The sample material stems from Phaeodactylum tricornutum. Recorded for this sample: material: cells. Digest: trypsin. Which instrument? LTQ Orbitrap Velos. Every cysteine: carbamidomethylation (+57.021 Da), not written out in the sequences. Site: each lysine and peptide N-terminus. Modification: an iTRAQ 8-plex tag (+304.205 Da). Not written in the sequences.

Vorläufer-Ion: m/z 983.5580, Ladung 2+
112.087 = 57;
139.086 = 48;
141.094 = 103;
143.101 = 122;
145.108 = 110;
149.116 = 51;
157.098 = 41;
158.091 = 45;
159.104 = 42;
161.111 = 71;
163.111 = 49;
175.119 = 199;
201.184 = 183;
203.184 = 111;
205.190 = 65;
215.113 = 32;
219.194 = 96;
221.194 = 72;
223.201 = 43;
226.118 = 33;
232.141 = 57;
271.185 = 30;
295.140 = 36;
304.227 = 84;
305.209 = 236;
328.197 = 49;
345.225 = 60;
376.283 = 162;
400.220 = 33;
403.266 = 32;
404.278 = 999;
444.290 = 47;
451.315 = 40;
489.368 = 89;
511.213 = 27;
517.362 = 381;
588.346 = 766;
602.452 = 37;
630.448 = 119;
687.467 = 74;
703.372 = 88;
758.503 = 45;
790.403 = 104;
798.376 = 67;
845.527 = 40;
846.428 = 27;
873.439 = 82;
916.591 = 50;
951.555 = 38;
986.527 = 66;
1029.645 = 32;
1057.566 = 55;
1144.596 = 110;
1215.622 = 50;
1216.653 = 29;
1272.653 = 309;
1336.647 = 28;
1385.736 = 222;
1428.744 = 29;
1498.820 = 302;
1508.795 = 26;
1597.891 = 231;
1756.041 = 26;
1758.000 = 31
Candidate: VLLGASALM[+15.9949]SDGSVLGR (prob. 90%)
Chemical formula: C77[13C]7H148N23[15N]O27S | Calculated mass: 1965.0872 Da | Mass error: +7.3 ppm | Explained intensity: 72% | Bond coverage: 15 of 16 | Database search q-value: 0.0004 | Source protein: Translation initiation factor eIF2B subunit delta (PTTT1_LOCUS18643, A0A8J9S5E2) | Location: 207-223 | Organism: Phaeodactylum tricornutum | Order not shown by the fragments: G12-S13
Fragment matches: immonium R-NH3 = 112.087; y1-NH3 = 158.091; y1 = 175.119; y2-NH3 = 215.113; y2 = 232.141; cleaved tag = 305.209; y3-NH3 = 328.197; y3 = 345.225; a1 = 376.283; b1 = 404.278; y4 = 444.290; a2 = 489.368; b2 = 517.362; y6 = 588.346; a3 = 602.452; b3 = 630.448; b4 = 687.467; y7 = 703.372; b5 = 758.503; y8 = 790.403; b6 = 845.527; y9-CH4SO = 873.439; b7 = 916.591; precursor-CH4SO^2 = 951.555; y10-CH4SO = 986.527; b8 = 1029.645; y11-CH4SO = 1057.566; y12-CH4SO = 1144.596; y13-CH4SO = 1215.622; y14-CH4SO = 1272.653; y14 = 1336.647; y15-CH4SO = 1385.736; y16-CH4SO = 1498.820